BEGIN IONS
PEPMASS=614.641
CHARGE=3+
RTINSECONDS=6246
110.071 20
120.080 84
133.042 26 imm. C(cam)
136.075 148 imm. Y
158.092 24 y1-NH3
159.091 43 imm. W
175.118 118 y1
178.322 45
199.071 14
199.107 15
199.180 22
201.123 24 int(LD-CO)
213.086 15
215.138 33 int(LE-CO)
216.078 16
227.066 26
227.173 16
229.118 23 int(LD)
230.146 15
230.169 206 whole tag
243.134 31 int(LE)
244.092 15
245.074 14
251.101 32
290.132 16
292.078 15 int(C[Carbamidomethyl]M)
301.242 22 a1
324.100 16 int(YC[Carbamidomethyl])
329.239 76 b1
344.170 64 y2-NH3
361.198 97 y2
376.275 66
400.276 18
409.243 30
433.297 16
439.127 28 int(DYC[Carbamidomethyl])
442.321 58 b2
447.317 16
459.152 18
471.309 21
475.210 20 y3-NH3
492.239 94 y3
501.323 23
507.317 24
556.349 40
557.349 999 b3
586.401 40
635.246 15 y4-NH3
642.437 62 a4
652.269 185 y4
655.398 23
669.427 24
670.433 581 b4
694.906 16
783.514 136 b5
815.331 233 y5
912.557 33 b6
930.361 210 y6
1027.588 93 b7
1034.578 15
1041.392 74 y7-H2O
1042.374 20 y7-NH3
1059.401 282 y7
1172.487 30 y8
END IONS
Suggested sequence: [TMT6plex]-VLDILEDYC[Carbamidomethyl]MWR
Reliability: 0.99
Modifications: a TMT 6/10/11-plex tag on the N-terminus and carbamidomethylation on C9
Chemical formula: C80[13C]4H129N18[15N]O23S2
Calculated mass: 1840.9055 Da
Intensity explained: 85%
Protein: SWI/SNF-related matrix-associated actin-dependent regulator of chromatin subfamily A member 5 (SMARCA5, O60264)
Residues: 511-522
Species: Homo sapiens
Order not fixed by the main ion series: none

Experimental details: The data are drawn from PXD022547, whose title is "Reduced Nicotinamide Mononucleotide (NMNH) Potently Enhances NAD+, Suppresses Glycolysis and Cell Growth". The sample was sourced from Homo sapiens. Sample conditions: material: cultured cells. Digest: trypsin. Peptides were fragmented with HCD and the spectra were recorded on Orbitrap Fusion Lumos.